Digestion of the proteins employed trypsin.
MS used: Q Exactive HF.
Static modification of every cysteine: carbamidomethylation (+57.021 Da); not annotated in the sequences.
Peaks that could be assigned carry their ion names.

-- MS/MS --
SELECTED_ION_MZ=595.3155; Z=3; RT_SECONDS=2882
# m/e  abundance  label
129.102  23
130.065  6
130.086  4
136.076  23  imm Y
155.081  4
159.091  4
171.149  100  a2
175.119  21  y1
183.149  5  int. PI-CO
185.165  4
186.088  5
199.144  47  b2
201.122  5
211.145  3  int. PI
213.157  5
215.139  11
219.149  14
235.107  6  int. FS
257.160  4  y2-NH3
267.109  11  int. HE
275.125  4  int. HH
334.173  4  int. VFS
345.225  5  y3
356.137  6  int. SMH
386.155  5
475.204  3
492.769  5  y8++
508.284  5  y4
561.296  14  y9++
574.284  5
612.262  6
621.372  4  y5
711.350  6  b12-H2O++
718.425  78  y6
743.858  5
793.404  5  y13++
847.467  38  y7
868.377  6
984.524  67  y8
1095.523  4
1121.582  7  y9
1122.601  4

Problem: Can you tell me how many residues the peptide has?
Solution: Peptide length = 15 residues.

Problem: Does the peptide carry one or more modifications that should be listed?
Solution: No, none to report.

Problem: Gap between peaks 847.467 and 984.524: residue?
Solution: The gap amounts to 137.057; the matching residue is histidine (H) at residue mass 137.059.

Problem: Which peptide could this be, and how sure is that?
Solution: VVVFSMHHEPIYAVR, probability 0.99

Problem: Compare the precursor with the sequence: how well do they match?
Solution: Calculated m/z 595.3153 implies an error of +0.4 ppm.

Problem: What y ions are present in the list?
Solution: y1, y3, y4, y5, y6, y7, y8, y9 and y13.

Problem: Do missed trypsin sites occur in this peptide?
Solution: Count: 0.